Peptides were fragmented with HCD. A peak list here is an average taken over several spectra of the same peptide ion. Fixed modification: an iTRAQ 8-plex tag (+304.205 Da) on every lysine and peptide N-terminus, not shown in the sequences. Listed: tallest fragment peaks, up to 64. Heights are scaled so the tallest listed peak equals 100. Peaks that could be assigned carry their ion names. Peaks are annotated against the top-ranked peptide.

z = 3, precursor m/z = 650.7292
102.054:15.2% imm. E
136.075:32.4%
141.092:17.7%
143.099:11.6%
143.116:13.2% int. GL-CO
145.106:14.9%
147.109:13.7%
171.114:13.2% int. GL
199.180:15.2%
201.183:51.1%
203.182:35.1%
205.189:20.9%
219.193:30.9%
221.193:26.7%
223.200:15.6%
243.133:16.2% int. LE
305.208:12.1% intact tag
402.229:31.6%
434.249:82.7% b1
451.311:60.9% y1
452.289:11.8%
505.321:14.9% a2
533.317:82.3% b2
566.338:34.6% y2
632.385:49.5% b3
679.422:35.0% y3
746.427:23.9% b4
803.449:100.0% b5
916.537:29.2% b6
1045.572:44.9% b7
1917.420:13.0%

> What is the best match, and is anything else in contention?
{"EVVNGLELILDK": "99%"}

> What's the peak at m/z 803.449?
At m/z 803.449 the ion is b5, which denotes the first 5 residues (EVVNG), charge 1+.

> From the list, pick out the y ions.
y1, y2 and y3.

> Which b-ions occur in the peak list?
b1, b2, b3, b4, b5, b6 and b7.

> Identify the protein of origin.
Protein BTR1 (BTR1, Q9LZ82), residues 93 to 104.